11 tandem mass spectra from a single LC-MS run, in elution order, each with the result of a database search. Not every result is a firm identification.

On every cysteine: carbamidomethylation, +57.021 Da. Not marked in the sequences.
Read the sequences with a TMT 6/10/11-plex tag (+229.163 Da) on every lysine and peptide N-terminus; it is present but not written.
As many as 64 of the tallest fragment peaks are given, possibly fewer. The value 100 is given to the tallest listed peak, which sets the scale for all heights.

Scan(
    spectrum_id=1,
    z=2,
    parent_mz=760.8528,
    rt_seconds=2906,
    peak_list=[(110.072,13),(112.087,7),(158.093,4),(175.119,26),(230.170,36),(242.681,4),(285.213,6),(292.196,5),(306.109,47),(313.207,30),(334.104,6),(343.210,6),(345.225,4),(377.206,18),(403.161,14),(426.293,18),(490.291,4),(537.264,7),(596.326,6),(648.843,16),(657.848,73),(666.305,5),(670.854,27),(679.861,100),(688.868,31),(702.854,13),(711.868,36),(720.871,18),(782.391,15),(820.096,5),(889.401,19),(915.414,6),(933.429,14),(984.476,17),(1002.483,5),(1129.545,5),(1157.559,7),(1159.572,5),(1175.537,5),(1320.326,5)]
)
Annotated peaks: 112.09 (R-NH3 immonium), 158.09 (y1-NH3), 175.12 (y1), 230.17 (cleaved tag), 377.21 (b1), 426.29 (b2-CH4SO), 490.29 (b2), 537.26 (y5), 666.31 (y6), 933.43 (y9-H3PO4)
Peptide: M(+15.99)LPTS(+79.97)ESSTSR
Confidence: uncertain
Alternatives: M(+15.99)LPT(+79.97)SESSTSR (outside chance)
Positional isomers that this scan does not fully resolve.

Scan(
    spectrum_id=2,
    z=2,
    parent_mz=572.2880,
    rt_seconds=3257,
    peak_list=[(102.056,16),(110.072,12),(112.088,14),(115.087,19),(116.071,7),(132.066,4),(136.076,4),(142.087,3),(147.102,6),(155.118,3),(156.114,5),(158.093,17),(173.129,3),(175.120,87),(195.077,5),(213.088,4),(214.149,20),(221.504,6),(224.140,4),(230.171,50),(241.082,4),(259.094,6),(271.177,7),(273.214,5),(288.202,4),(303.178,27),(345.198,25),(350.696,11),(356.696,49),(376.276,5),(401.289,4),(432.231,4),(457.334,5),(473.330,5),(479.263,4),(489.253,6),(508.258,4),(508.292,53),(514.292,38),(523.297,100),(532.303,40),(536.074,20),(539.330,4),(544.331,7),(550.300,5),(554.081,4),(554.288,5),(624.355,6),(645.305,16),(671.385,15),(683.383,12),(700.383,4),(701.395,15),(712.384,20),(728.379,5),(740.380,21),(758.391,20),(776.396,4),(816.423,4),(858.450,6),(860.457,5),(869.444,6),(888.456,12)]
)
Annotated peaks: 112.09 (R-NH3 immonium), 158.09 (y1-NH3), 175.12 (y1), 230.17 (cleaved tag), 271.18 (y2-NH3), 288.20 (y2), 345.20 (b1), 401.29 (y3), 432.23 (b2), 489.25 (b3), 523.30 (precursor-H3PO4++), 645.31 (b5-H3PO4), 701.40 (y7-H3PO4), 758.39 (b6-H3PO4)
Peptide: DSGSS(+79.97)LIR
Confidence: uncertain
Alternatives: DSGS(+79.97)SLIR (outside chance)
Positional isomers that this scan does not fully resolve.

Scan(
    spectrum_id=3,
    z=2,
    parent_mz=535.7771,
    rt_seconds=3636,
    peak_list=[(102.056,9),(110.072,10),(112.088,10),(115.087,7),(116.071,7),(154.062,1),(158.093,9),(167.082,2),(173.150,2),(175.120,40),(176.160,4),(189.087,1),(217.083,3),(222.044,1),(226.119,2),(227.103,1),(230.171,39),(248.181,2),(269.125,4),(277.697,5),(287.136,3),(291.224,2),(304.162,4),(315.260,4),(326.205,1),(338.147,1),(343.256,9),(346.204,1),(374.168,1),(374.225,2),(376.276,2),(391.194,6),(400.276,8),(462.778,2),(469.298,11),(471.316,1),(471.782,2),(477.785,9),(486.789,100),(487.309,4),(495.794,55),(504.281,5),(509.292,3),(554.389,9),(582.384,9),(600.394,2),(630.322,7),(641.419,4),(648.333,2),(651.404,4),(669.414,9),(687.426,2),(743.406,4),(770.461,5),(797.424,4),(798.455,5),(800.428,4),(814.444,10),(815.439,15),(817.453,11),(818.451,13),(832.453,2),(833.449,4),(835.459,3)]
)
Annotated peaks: 102.06 (E immonium), 112.09 (R-NH3 immonium), 158.09 (y1-NH3), 175.12 (y1), 189.09 (internal-SE-CO), 217.08 (internal-SE), 230.17 (cleaved tag), 287.14 (y2-NH3), 304.16 (y2), 315.26 (a1), 343.26 (b1), 374.17 (y3-NH3), 391.19 (y3), 400.28 (b2), 469.30 (b3-H3PO4), 486.79 (precursor-H3PO4++), 504.28 (y4), 582.38 (b4-H3PO4), 630.32 (y6-H3PO4), 669.41 (b5-H3PO4), 798.46 (b6-H3PO4)
Peptide: LGS(+79.97)LSER
Confidence: probable

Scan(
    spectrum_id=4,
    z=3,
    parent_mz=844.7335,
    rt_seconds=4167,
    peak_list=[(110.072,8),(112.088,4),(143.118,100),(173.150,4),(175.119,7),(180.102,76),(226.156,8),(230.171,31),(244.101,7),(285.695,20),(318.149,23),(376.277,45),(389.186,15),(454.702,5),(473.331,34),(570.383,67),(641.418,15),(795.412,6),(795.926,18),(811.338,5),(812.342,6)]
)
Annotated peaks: no assignments
Peptide: no confident match

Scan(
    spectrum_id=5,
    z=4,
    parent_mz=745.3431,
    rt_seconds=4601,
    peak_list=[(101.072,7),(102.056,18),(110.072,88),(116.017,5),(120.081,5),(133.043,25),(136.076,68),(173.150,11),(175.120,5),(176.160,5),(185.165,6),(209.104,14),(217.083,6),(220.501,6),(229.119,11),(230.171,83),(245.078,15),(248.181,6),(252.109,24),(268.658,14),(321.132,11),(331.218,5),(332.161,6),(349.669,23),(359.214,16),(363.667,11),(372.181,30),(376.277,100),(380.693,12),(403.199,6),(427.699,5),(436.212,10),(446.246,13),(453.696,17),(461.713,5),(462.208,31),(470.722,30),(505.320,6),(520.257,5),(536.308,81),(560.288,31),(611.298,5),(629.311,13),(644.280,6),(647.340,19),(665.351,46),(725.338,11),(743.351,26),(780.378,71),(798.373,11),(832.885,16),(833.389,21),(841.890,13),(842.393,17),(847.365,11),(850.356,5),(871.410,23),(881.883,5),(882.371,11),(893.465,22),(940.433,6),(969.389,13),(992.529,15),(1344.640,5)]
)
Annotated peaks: no assignments
Peptide: none found

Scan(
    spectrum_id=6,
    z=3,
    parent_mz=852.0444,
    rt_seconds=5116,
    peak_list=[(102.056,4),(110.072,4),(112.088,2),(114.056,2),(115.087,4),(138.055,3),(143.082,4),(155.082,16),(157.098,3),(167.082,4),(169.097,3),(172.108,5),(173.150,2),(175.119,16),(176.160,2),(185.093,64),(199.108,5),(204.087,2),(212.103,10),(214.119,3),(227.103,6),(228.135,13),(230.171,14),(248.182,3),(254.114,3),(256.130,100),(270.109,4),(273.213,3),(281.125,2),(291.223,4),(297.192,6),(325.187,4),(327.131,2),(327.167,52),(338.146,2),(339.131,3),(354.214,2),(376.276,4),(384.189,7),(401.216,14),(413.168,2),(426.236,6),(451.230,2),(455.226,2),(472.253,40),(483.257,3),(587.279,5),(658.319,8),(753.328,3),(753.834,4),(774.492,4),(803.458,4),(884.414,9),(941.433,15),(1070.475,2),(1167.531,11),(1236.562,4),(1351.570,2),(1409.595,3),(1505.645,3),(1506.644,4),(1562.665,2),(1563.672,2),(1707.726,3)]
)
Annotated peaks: no assignments
Peptide: no reliable match

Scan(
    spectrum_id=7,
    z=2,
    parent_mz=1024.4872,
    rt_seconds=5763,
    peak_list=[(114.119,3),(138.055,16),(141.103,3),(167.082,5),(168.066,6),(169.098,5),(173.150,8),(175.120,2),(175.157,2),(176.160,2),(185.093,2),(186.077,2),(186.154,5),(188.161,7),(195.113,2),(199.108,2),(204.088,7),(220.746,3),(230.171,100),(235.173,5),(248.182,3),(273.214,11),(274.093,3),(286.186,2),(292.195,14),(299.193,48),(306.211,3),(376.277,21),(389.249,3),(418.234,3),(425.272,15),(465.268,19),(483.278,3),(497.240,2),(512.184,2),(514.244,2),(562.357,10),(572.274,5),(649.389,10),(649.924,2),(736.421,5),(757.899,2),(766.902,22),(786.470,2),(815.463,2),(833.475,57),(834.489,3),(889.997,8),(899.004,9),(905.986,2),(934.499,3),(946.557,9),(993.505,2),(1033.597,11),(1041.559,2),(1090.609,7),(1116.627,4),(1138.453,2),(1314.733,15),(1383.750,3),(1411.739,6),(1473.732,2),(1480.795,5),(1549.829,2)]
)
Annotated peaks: no assignments
Peptide: unidentified

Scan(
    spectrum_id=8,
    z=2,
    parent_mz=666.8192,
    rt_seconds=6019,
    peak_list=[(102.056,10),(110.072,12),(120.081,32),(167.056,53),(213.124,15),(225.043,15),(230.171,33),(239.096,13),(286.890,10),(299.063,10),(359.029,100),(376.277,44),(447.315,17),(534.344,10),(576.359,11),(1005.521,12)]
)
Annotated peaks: no assignments
Peptide: none found

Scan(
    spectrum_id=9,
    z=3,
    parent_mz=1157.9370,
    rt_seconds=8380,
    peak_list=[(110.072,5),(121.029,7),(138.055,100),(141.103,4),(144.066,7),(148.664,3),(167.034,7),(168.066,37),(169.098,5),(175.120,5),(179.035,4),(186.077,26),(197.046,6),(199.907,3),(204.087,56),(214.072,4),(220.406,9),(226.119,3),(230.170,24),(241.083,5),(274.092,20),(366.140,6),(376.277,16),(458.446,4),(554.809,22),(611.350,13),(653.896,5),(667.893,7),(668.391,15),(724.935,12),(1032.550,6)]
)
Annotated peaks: no assignments
Peptide: none found

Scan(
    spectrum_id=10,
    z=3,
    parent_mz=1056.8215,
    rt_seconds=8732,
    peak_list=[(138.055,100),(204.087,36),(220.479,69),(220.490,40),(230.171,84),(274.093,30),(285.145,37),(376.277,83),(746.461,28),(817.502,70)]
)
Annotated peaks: no assignments
Peptide: no peptide assigned

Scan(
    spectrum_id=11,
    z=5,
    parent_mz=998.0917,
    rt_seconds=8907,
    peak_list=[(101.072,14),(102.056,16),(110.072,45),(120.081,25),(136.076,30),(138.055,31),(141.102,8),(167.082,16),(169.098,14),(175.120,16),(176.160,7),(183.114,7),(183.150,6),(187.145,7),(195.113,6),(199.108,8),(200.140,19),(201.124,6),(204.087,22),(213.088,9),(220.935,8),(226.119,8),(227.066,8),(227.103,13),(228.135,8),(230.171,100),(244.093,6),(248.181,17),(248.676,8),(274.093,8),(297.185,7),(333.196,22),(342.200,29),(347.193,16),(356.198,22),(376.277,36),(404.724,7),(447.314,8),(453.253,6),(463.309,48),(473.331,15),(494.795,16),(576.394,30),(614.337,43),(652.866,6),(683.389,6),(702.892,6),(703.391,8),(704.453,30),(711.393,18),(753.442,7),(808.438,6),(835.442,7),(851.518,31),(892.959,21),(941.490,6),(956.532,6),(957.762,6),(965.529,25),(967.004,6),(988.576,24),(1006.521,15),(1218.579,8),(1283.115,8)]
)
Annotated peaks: no assignments
Peptide: not identified

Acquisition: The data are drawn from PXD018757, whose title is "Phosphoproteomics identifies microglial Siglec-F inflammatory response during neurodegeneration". Sample origin: Mus musculus. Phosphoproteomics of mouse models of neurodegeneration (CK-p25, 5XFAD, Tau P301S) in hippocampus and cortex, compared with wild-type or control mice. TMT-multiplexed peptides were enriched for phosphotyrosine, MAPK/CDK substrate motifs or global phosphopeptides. Experimental condition: method: TMT labelled, phosphopeptide enrichment, LC-MS/MS. The digesting enzyme was trypsin. Which fragmentation method? HCD.